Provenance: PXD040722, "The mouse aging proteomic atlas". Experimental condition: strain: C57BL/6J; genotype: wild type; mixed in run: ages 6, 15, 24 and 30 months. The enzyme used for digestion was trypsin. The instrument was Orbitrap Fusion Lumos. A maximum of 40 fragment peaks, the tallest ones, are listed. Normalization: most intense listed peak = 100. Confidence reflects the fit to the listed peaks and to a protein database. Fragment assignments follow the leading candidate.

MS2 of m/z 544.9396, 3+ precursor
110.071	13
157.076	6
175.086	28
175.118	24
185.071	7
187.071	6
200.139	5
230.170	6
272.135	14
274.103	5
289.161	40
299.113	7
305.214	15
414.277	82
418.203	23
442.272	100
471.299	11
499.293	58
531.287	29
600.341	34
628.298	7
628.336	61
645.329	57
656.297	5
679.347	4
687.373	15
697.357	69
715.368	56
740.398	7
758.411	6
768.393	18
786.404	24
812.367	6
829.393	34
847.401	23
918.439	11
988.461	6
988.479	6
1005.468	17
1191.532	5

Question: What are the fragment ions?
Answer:
mz,ion
175.12,y1 +R
289.16,y2 +N
418.20,y3 +E
531.29,y4 +L
645.33,y5 +N
847.40,y6 +W(+15.99)
918.44,y7 +A
1005.47,y8 +S
1191.53,y10 +GE
442.27,b1 +(+304.21)-H
499.29,b2 +G
628.34,b3 +E
715.37,b4 +S
786.40,b5 +A
988.48,b6 +W(+15.99)
272.14,y2-NH3
628.30,y5-NH3
829.39,y6-H2O
697.36,b4-H2O
768.39,b5-H2O
414.28,a1
471.30,a2
600.34,a3
687.37,a4
758.41,a5
187.07,int(GE)
274.10,int(GES)
110.07,H immonium
305.21,whole tag

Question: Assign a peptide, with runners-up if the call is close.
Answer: (+304.21)-HGESAW(+15.99)NLENR - very likely, 90%

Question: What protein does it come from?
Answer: Phosphoglycerate mutase 1 (Pgam1, Q9DBJ1), residues 11 to 21.

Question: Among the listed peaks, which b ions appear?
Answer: b1, b2, b3, b4, b5 and b6.

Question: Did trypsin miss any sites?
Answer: Zero missed sites.